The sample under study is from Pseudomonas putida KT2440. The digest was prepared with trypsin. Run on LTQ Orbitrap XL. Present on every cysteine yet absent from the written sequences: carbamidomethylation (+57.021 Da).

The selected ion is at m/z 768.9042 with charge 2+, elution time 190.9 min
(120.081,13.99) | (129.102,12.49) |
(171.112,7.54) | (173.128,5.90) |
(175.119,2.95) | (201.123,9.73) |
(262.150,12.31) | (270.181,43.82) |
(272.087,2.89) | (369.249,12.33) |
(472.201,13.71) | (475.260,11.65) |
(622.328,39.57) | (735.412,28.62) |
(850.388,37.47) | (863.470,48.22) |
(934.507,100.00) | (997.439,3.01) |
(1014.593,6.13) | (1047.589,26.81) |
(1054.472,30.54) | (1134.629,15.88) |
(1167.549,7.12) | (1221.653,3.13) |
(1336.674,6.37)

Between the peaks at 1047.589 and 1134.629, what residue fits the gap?
gap=87.040; residue=serine (S); residue mass=87.032

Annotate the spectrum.
120.08 → F immonium
173.13 → a2
175.12 → y1
201.12 → b2
262.15 → y2
472.20 → b5-18
475.26 → y4
622.33 → y5
735.41 → y6
863.47 → y7
934.51 → y8
1047.59 → y9
1134.63 → y10
1221.65 → y11
1336.67 → y12

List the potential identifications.
LSDSSIAQIFNVSR - 0.99

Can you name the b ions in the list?
b2.

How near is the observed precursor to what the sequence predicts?
The expected m/z is 768.9045, making the error -0.3 ppm.

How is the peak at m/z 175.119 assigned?
The m/z 175.119 peak is y1, meaning the last residue (R), charge 1+.